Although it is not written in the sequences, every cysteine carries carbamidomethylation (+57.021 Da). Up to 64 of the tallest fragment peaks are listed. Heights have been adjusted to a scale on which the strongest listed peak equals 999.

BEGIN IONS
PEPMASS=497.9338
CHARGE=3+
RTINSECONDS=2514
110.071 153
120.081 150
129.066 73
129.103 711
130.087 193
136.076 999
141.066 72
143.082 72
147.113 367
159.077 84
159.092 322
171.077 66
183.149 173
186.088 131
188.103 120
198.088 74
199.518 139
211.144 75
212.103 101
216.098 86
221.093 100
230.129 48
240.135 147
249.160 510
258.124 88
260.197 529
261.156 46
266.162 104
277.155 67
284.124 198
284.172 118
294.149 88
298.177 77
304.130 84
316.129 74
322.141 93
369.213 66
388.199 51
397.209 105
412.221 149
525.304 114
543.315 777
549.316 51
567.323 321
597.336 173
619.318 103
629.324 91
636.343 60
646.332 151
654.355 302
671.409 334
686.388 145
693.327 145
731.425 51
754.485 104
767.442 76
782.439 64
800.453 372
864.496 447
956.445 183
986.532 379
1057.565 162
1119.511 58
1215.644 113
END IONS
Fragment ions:
y1-H2O: 129.103
y1-NH3: 130.087
imm. Y: 136.076
internal GT-H2O: 141.066
y1: 147.113
internal GT: 159.077
imm. W: 159.092
internal YG: 221.093
internal AW-CO: 230.129
a2: 249.160
internal AW: 258.124
y2: 260.197
b2: 277.155
internal PAD: 284.124
internal YGT-H2O: 304.130
internal WE: 316.129
internal YGT: 322.141
internal PADL: 397.209
internal KPAD: 412.221
y5-H2O: 525.304
y5: 543.315
y6: 671.409
y7-H2O: 782.439
y7: 800.453
y8: 986.532
y9: 1057.565
y11: 1215.644
Suggested sequence: IYGTAWEKPADLK (very strong)
PTMs: none
Intensity explained: 61%
Protein: Threonine--tRNA ligase (thrS, A0A0B7GZ01)
Location: 158-170
Probable second peptide in the scan: NTLGQLPLSPSVHK (3+), giving b2 216.098, y2 284.172, y5 567.323, y6 654.355, y7 767.442, y8 864.496

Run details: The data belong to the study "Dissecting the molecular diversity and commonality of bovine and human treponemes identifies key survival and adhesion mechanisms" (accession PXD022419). The sample: organism: Treponema phagedenis; material: cell pellet. Proteolytic enzyme: trypsin. Data were collected on Q Exactive.